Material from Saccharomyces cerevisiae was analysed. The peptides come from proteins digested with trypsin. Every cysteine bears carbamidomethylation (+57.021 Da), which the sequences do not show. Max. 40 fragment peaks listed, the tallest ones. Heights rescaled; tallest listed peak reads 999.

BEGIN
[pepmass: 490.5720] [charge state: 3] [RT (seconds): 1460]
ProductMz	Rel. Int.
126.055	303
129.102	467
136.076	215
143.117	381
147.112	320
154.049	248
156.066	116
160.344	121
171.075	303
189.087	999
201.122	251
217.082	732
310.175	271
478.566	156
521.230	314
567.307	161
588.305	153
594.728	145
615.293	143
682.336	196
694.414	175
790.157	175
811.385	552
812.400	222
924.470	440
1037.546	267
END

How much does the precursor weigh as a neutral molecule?
From (m/z − 1.00728) × 3 we get 1468.694 Da.

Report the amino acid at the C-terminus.
Lysine, written K.

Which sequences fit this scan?
1. SESELLEDKEYK, probability 99%

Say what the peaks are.
| m/z | ion |
|---|---|
| 129.102 | y1-H2O |
| 136.076 | imm. Y |
| 147.112 | y1 |
| 189.087 | a2 |
| 217.082 | b2 |
| 310.175 | y2 |
| 567.307 | y4 |
| 682.336 | y5 |
| 811.385 | y6 |
| 924.470 | y7 |
| 1037.546 | y8 |

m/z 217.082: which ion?
mz=217.082; ion=b2; description=the first 2 residues (SE), charge 1+

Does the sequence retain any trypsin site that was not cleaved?
Number missed: 1, directly after K9.

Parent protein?
Apurinic-apyrimidinic endonuclease 1 (APN1, P22936), residues 297 to 308.

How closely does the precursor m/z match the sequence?
Expected m/z 490.5717; deviation +0.6 ppm.